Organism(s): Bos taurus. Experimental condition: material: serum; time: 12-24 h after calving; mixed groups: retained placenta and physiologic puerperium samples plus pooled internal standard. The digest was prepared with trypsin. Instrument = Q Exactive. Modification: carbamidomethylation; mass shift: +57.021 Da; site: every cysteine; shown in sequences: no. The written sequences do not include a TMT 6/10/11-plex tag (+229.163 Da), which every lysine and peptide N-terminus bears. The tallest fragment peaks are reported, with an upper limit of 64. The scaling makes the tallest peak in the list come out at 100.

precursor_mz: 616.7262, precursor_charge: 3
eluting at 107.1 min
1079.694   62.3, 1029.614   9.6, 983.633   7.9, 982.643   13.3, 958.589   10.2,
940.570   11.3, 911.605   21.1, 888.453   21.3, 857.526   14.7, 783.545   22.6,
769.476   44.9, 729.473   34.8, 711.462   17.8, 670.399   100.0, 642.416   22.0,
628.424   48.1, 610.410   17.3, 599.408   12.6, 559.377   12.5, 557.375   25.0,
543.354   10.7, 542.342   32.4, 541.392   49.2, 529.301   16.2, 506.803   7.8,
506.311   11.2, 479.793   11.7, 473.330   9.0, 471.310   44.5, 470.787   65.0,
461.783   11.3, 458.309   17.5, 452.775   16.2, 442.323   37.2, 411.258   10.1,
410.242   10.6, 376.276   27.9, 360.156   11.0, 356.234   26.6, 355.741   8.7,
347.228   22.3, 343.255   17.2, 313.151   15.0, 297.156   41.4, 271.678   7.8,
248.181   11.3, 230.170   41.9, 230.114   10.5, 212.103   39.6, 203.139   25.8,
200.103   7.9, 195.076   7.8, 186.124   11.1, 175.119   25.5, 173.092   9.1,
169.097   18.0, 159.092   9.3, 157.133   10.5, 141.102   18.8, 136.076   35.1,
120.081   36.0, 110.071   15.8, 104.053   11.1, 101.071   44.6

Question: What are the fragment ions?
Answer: y1 = 175.119 | y4 = 458.309 | y5 = 557.375 | y7 = 783.545 | y8 = 911.605 | y9 = 982.643 | y10 = 1079.694 | b1 = 343.255 | b3 = 471.310 | b4 = 542.342 | b5 = 670.399 | b6 = 769.476 | a5 = 642.416 | internal GAA = 200.103 | internal PAQ = 297.156 | internal PAQL = 410.242 | imm(Q) = 101.071 | intact tag = 230.170

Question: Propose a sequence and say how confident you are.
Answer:
1. LGAAQVPAQLLVAVLR: almost certain
Likely also present: LVVSTQTALA (2+, m/z 616.38): y2 = 203.139 | b2 = 442.323 | b3 = 541.392 | b4 = 628.424 | b5 = 729.473 | b6 = 857.526 | b8 = 1029.614